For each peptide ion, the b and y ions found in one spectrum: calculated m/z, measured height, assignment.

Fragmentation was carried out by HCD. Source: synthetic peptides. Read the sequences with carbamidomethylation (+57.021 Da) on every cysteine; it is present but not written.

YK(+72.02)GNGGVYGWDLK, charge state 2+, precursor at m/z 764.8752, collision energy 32
147.113:64 = y1
260.197:31 = y2
325.151:2 = b6^2+
364.187:77 = b2
375.224:23 = y3
391.198:2 = y6^2+
421.208:22 = b3
535.251:6 = b4
561.303:10 = y4
592.273:1 = b5
618.325:46 = y5
649.294:1 = b6
683.344:9 = y12^2+
748.362:3 = b7
781.388:47 = y6
880.456:8 = y7
937.478:16 = y8
968.447:3 = b9
994.499:33 = y9
1108.542:8 = y10
1165.564:100 = y11
1365.680:1 = y12

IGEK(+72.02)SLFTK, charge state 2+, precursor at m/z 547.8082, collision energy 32
147.113:28 = y1
171.113:25 = b2
248.160:26 = y2
300.155:5 = b3
395.229:29 = y3
398.234:5 = y6^2+
462.755:7 = y7^2+
491.266:15 = y8^2+
508.313:13 = y4
587.304:6 = b5
595.345:30 = y5
700.388:3 = b6
795.461:19 = y6
924.504:19 = y7
981.525:100 = y8

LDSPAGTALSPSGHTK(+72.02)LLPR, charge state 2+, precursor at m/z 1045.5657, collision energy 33
175.119:8 = y1
229.118:7 = b2
272.172:22 = y2
316.150:5 = b3
385.256:11 = y3
413.203:1 = b4
484.240:2 = b5
498.340:5 = y4
541.262:1 = b6
589.338:8 = y10^2+
632.854:6 = y11^2+
642.309:3 = b7
689.396:1 = y12^2+
698.456:5 = y5
713.346:6 = b8
724.915:2 = y13^2+
775.438:2 = y14^2+
799.504:8 = y6
803.949:3 = y15^2+
826.430:3 = b9
887.994:12 = y17^2+
913.463:2 = b10
931.510:4 = y18^2+
936.562:5 = y7
993.584:6 = y8
1080.616:6 = y9
1177.669:100 = y10
1264.701:70 = y11
1377.785:37 = y12
1448.822:25 = y13
1549.870:9 = y14
1592.792:1 = b16
1606.891:11 = y15
1677.928:7 = y16
1705.875:1 = b17
1774.981:2 = y17
1818.960:1 = b18

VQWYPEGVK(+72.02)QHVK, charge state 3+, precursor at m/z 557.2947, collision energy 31
147.113:29 = y1
228.134:53 = b2
246.181:8 = y2
383.240:7 = y3
405.745:3 = y6^2+
434.256:13 = y7^2+
498.777:7 = y8^2+
511.299:4 = y4
547.304:100 = y9^2+
577.277:2 = b4
628.835:19 = y10^2+
644.322:3 = b10^2+
674.330:1 = b5
711.415:22 = y5
721.875:5 = y11^2+
803.372:2 = b6
810.483:2 = y6
860.394:1 = b7
867.505:18 = y7
959.462:1 = b8
996.547:15 = y8
1093.600:50 = y9
1256.663:1 = y10

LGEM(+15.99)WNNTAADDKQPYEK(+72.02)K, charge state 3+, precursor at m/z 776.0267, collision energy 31
147.113:24 = y1
171.113:30 = b2
300.155:36 = b3
320.171:1 = y4^2+
347.229:46 = y2
368.697:6 = y5^2+
432.727:4 = y6^2+
447.191:20 = b4
476.271:17 = y3
496.774:7 = y7^2+
554.288:12 = y8^2+
611.801:4 = y9^2+
633.270:2 = b5
639.335:9 = y4
647.320:4 = y10^2+
682.838:18 = y11^2+
731.817:2 = b13^2+
733.362:34 = y12^2+
736.388:100 = y5
747.313:2 = b6
790.384:11 = y13^2+
795.846:1 = b14^2+
844.373:2 = b15^2+
847.405:55 = y14^2+
861.356:3 = b7
864.446:11 = y6
940.445:44 = y15^2+
962.404:1 = b8
992.541:8 = y7
1013.962:5 = y16^2+
1033.441:2 = b9
1078.484:1 = y17^2+
1106.994:7 = y18^2+
1107.568:12 = y8
1219.505:5 = b11
1222.595:8 = y9
1293.632:15 = y10
1334.532:1 = b12
1364.669:6 = y11
1579.760:1 = y13
1590.685:1 = b14
1693.803:4 = y14
1879.882:1 = y15
1979.844:1 = b17

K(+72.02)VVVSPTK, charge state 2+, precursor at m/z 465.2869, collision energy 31
147.113:14 = y1
248.160:4 = y2
293.184:1 = b5^2+
300.192:35 = b2
315.695:1 = y6^2+
341.710:1 = b6^2+
345.213:43 = y3
392.234:1 = b7^2+
399.260:18 = b3
432.245:33 = y4
498.329:3 = b4
531.314:21 = y5
585.361:3 = b5
630.382:100 = y6
682.413:1 = b6
729.451:18 = y7
783.461:1 = b7

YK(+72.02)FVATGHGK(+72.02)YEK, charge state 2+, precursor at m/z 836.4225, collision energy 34
147.113:11 = y1
276.155:4 = y2
364.187:100 = b2
439.219:8 = y3
511.255:48 = b3
531.764:4 = y9^2+
581.299:3 = y10^2+
610.324:5 = b4
639.335:7 = y4
654.833:5 = y11^2+
696.356:30 = y5
754.891:4 = y12^2+
833.415:16 = y6
890.437:28 = y7
991.484:37 = y8
1033.510:9 = b9
1062.521:61 = y9
1161.590:38 = y10
1233.626:6 = b10
1308.658:72 = y11
1396.690:3 = b11
1508.774:3 = y12

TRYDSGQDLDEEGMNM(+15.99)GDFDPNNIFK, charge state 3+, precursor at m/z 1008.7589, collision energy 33
147.113:26 = y1
261.158:6 = y4^2+
294.181:40 = y2
407.265:6 = y3
424.219:11 = y7^2+
536.246:24 = b4
576.252:8 = b10^2+
732.404:100 = y6
808.348:17 = y14^2+
808.358:17 = b7
847.431:14 = y7
923.385:64 = b8
994.499:26 = y8
1036.469:27 = b9
1151.496:48 = b10
1166.548:39 = y10
1280.539:18 = b11
1313.583:11 = y11
1409.582:27 = b12
1427.626:10 = y12
1597.643:10 = b14

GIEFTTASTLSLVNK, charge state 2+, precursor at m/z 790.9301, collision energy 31
147.113:28 = y1
171.113:49 = b2
261.156:100 = y2
300.155:33 = b3
360.224:16 = y3
447.224:2 = b4
473.308:5 = y4
548.271:3 = b5
560.340:28 = y5
649.319:1 = b6
673.424:4 = y6
720.356:3 = b7
774.472:1 = y7
861.504:31 = y8
932.541:16 = y9
1033.589:22 = y10
1134.636:20 = y11
1281.705:18 = y12
1410.747:9 = y13

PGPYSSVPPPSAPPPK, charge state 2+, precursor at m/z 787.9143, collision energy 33
147.113:6 = y1
155.081:6 = b2
244.166:7 = y2
252.134:4 = b3
341.218:19 = y3
415.198:11 = b4
438.271:53 = y4
444.253:2 = y9^2+
502.230:11 = b5
509.308:4 = y5
589.262:4 = b6
596.340:2 = y6
688.330:7 = b7
693.393:5 = y7
785.383:3 = b8
790.446:15 = y8
887.499:100 = y9
986.567:5 = y10
1073.599:5 = y11
1137.557:5 = b12
1160.631:6 = y12
1234.610:2 = b13
1323.694:2 = y13

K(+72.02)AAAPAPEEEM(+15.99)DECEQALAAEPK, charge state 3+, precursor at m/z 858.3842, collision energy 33
147.113:41 = y1
244.166:100 = y2
258.145:15 = y5^2+
272.160:18 = b2
343.198:80 = b3
373.208:44 = y3
414.235:45 = b4
444.245:14 = y4
511.287:21 = b5
515.282:39 = y5
582.325:61 = b6
628.366:19 = y6
699.404:24 = y7
818.845:12 = y14^2+
827.462:14 = y8
956.505:24 = y9
1187.015:34 = y22^2+